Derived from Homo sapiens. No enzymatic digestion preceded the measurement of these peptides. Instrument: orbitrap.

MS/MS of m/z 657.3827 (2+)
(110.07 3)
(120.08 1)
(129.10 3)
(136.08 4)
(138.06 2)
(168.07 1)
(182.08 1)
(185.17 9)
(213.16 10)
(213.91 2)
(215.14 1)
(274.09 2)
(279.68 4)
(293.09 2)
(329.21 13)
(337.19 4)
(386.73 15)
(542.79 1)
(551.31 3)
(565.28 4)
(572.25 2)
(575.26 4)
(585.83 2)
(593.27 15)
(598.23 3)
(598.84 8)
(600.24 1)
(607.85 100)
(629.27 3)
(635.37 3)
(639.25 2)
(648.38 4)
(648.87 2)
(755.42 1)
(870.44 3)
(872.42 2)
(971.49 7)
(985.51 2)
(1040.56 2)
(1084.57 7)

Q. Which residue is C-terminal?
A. Valine (V).

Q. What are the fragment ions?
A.
329.21 → y5++
386.73 → y6++
551.31 → y9++
607.85 → y10++
213.16 → b2
598.84 → b10++
755.42 → y6-NH3
870.44 → y7-NH3
971.49 → y8-NH3
1084.57 → y9-NH3
542.79 → y9-NH3++
185.17 → a2
648.38 → parent-H2O++
648.87 → parent-NH3++
215.14 → int LT

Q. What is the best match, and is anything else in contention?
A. {"VLLTDDRNLRV": "near certain, 99%"}

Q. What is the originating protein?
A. Telomerase-binding protein EST1A (SMG6, Q86US8), residues 1387 to 1397.